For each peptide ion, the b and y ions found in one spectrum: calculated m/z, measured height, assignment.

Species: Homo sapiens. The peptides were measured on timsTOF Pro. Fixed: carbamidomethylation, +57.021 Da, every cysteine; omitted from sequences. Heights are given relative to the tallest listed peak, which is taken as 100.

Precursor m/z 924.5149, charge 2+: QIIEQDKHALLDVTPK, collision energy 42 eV
242.150 / 45.36 = b2,
244.166 / 51.56 = y2,
345.213 / 53.61 = y3,
444.282 / 100.00 = y4,
484.277 / 26.81 = b4,
559.309 / 11.34 = y5,
612.335 / 52.59 = b5,
672.393 / 60.84 = y6,
727.362 / 28.86 = b6,
785.477 / 10.31 = y7,
855.457 / 44.34 = b7,
856.514 / 30.93 = y8,
993.573 / 59.81 = y9,
1121.668 / 30.93 = y10,
1176.637 / 10.31 = b10,
1289.721 / 27.83 = b11

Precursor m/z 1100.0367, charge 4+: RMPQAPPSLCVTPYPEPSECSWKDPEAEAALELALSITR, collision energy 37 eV
389.251 / 36.43 = y3,
476.283 / 28.56 = y4,
489.763 / 45.70 = b9++,
513.260 / 7.86 = b4,
543.830 / 34.28 = y10++,
569.778 / 8.57 = b10++,
584.297 / 39.99 = b5,
589.367 / 27.86 = y5,
619.313 / 31.42 = b11++,
660.404 / 15.00 = y6,
669.836 / 100.00 = b12++,
679.388 / 35.01 = y13++,
773.488 / 17.86 = y7,
799.895 / 19.29 = b14++,
865.435 / 32.86 = b8,
902.531 / 7.14 = y8,
912.942 / 23.57 = b16++,
978.519 / 17.14 = b9,
1015.615 / 7.86 = y9,
1069.506 / 15.00 = b19++,
1086.652 / 8.57 = y10,
1237.618 / 25.00 = b11,
1238.605 / 32.15 = y22++,
1286.731 / 9.28 = y12,
1400.179 / 22.85 = y25++,
1530.237 / 29.30 = y27++,
1580.761 / 34.28 = y28++

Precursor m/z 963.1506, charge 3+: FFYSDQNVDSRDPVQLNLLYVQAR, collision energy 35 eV
246.156 / 12.04 = y2,
295.144 / 64.79 = b2,
374.215 / 94.43 = y3,
375.219 / 10.19 = y6++,
458.207 / 42.60 = b3,
473.283 / 49.07 = y4,
545.239 / 20.37 = b4,
609.354 / 52.78 = y10++,
636.346 / 100.00 = y5,
658.888 / 42.60 = y11++,
660.266 / 37.96 = b5,
707.414 / 24.07 = y12++,
737.815 / 26.86 = b12++,
749.430 / 38.89 = y6,
764.928 / 63.87 = y13++,
786.342 / 9.26 = b13++,
835.876 / 31.47 = b14++,
842.978 / 61.13 = y14++,
862.515 / 46.29 = y7,
886.494 / 45.36 = y15++,
899.905 / 61.13 = b15++,
944.008 / 59.28 = y16++,
956.447 / 46.29 = b16++,
976.557 / 39.82 = y8,
993.542 / 11.11 = y17++,
1001.436 / 11.11 = b8,
1013.469 / 56.49 = b17++,
1050.563 / 30.57 = y18++,
1070.011 / 84.28 = b18++,
1089.641 / 22.22 = y9,
1114.593 / 47.22 = y19++,
1126.553 / 19.45 = b19++,
1172.106 / 34.25 = y20++,
1208.084 / 9.26 = b20++,
1215.622 / 50.00 = y21++,
1217.700 / 27.78 = y10,
1257.619 / 22.22 = b21++,
1297.154 / 64.79 = y22++,
1316.769 / 9.26 = y11